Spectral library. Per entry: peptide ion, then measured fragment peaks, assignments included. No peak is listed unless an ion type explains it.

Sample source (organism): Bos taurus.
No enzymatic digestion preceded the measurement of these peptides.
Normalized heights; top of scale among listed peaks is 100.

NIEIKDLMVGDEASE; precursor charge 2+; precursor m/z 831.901
102.055 (7) immonium E / 148.060 (29) y1 / 200.139 (90) a2 / 217.081 (10) y2-H2O / 228.133 (56) b2 / 235.092 (69) y2 / 288.118 (11) y3-H2O / 302.098 (18) internal-GDE / 306.128 (18) y3 / 357.176 (57) b3 /
373.135 (28) internal-GDEA / 401.167 (11) internal-VGDE / 470.260 (13) b4 / 589.209 (16) y6-H2O / 607.219 (24) y6 / 679.333 (14) b12++ / 706.288 (27) y7 / 826.469 (26) b7 / 957.504 (73) b8 / 1056.572 (100) b9 /
1113.602 (15) b10 / 1193.537 (24) y11 / 1228.624 (82) b11 / 1306.609 (17) y12 / 1357.666 (25) b12 / 1428.696 (41) b13 / 1435.649 (65) y13
Est. probability: 99%

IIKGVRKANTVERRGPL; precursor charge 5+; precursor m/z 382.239
199.180 (2) a2 / 598.376 (5) y5 / 710.393 (4) y6-NH3 / 727.419 (2) y6 / 826.489 (2) y7 / 927.533 (2) y8 / 1112.612 (2) y10 / 1240.708 (4) y11 / 1379.782 (3) y12-NH3 / 1495.875 (3) y13 /
1535.871 (20) y14-NH3 / 1552.896 (96) y14 / 1663.967 (38) y15-NH3 / 1680.991 (100) y15 / 1794.076 (3) y16
Est. probability: 99%